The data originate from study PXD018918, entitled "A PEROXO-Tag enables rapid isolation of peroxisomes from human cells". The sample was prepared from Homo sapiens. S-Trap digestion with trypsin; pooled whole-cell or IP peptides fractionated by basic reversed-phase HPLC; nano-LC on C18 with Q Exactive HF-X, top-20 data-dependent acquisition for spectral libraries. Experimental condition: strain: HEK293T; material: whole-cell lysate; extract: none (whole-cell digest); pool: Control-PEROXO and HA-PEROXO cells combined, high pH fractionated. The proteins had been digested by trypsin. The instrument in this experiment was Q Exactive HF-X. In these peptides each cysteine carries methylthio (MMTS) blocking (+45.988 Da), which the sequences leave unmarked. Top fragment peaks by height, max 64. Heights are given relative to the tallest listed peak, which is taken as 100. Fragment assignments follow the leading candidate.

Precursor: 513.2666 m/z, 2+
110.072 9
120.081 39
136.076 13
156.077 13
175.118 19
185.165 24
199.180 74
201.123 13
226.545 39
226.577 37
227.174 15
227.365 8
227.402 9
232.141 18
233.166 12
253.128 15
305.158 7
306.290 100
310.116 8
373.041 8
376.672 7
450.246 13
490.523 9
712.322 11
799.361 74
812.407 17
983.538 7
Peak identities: 799.36 y7, 199.18 a2, 120.08 immonium F, 175.12 y1, 227.17 b2, 450.25 y4, 201.12 internal IS, 712.32 y6, 305.16 y2-NH3
Rank 1: LISCLGAFR, probability 0.99
Mods: only the fixed ones
Chemical formula: C45H76N12O11S2
Explained intensity: 43%
Bond coverage: 4 of 8
Precursor neutral mass: 1024.519 Da
Stretches of unproven order: C4-L5, G6-F8